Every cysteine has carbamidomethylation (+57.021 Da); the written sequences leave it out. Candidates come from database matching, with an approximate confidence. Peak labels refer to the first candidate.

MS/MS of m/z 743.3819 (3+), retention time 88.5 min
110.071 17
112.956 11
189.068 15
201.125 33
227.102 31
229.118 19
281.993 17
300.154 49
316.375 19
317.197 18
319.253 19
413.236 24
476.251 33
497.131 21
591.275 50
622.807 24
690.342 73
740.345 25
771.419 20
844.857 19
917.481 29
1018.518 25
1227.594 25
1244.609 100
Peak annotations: 476.251 = y4, 591.275 = y5, 690.342 = y6, 917.481 = y8, 1018.518 = y9, 1244.609 = y11, 622.807 = y11^2+, 229.118 = b2, 300.154 = b3, 413.236 = b4, 1227.594 = y11-17, 740.345 = b7-18, 201.125 = a2, 227.102 = PE internal
Top hit: DLALEDTILPETNLVDDSVR
Match confidence: 90%
Mods: none
Explained intensity: 76%
Bonds covered: 9 of 19
Neutral mass: 2227.124 Da

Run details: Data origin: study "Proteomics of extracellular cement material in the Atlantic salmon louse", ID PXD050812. The sample derives from Lepeophtheirus salmonis. Experimental condition: material: cement (egg string material); time: adult female; extract: SDS-PAGE gel band at 100 kDa. Digestion of the proteins employed trypsin. Fragmentation: HCD; instrument: Orbitrap Eclipse.